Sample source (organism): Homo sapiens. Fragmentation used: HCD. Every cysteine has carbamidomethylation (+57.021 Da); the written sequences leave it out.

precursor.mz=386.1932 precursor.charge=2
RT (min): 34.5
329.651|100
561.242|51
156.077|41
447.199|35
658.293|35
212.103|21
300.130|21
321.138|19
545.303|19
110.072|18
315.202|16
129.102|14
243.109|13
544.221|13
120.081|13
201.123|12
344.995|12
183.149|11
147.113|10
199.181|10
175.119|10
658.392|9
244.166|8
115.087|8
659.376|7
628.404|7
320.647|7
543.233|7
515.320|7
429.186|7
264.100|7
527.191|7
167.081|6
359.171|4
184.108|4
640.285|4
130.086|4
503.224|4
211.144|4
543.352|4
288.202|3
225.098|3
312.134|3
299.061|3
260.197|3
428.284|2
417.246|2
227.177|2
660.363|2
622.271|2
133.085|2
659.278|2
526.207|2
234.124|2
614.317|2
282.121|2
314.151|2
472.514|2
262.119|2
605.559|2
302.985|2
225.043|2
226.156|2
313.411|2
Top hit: LPNFGSH
Probability: 99%
Modifications: none; Molecular formula: C35H50N10O10; Mass error: +0.9 ppm; Explained intensity: 67%; Organism: Homo sapiens; Precursor neutral mass: 770.372 Da
Explained peaks: 110.072: immonium H; 120.081: immonium F; 156.077: y1; 183.149: a2; 184.108: internal PN-CO; 211.144: b2; 212.103: internal PN; 225.098: y2-H2O; 234.124: internal NF-CO; 243.109: y2; 262.119: internal NF; 282.121: y3-H2O; 300.130: y3; 320.647: y6-H2O²⁺; 321.138: y6-NH3²⁺; 329.651: y6²⁺; 359.171: internal PNF; 429.186: y4-H2O; 447.199: y4; 503.224: internal PNFGS; 543.233: y5-H2O; 544.221: y5-NH3; 561.242: y5; 640.285: y6-H2O; 658.293: y6